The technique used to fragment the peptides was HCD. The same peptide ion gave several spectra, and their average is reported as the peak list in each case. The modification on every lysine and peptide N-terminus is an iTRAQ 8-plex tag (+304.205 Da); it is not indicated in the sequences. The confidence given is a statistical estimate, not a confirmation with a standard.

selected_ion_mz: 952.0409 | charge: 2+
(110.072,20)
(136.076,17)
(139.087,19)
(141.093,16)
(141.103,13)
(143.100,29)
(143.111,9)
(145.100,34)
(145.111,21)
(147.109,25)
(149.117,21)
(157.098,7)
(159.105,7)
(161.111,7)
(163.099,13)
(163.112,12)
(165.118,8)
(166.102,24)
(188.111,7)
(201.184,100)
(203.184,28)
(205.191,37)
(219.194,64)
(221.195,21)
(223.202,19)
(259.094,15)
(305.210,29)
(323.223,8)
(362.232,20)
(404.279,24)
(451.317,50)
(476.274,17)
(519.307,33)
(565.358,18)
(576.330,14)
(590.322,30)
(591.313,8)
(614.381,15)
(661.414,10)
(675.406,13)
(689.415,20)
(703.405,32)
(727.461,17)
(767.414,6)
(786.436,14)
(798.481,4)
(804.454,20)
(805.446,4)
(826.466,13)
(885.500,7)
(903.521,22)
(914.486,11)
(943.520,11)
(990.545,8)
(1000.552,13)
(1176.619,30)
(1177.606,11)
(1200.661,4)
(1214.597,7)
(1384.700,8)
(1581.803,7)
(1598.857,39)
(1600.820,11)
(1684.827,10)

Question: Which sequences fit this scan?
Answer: GNNLTVSADLYK - secure, 99%

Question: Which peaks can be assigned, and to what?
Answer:
136.08 imm Y
305.21 cleaved tag
362.23 b1
451.32 y1
476.27 b2
590.32 b3
614.38 y2
675.41 a4
703.41 b4
727.46 y3
786.44 b5-18
804.45 b5
805.45 b5+i
885.50 b6-18
903.52 b6
943.52 parent-17^2
990.55 b7
1000.55 y6
1176.62 b9
1177.61 b9+i
1200.66 y8

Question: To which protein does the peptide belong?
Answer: Protein YdgH (ydgH, P76177), residues 303 to 314.